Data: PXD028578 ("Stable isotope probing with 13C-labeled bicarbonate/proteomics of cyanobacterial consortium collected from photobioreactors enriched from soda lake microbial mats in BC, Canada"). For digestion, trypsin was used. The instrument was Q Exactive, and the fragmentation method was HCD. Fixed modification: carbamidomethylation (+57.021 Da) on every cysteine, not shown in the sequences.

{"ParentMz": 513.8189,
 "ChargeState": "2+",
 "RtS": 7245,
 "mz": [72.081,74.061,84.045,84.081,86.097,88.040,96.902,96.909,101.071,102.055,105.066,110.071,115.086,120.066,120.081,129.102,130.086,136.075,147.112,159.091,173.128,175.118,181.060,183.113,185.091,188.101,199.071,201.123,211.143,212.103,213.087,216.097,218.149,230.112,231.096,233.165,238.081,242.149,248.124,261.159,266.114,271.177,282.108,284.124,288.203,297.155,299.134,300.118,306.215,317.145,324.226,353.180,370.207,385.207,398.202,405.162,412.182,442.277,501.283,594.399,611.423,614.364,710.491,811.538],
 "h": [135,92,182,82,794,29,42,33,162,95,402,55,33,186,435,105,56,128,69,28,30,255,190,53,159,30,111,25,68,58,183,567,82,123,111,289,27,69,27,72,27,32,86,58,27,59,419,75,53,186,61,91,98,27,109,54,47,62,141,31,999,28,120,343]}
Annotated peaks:
175.118,y1 +R
288.203,y2 +I
611.423,y5 +PLL
306.215,y5^2
710.491,y6 +V
811.538,y7 +T
216.097,b2 +SQ
317.145,b3 +T
271.177,y2-NH3
594.399,y5-NH3
199.071,b2-NH3
299.134,b3-H2O
300.118,b3-NH3
398.202,b4-H2O
188.101,a2
173.128,int. TV-CO
183.113,int. TV-H2O
201.123,int. TV
211.143,int. PL
212.103,int. QT-H2O
230.112,int. QT
324.226,int. PLL
72.081,imm(V)
74.061,imm(T)
84.045,imm(Q-NH3)
86.097,imm(L/I)
101.071,imm(Q)
Proposed peptide: SQTVPLLIR (prob. 99%)
Molecular formula: C46H83N13O13
Share of listed intensity explained: 58%
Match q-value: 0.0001
Neutral mass: 1025.623 Da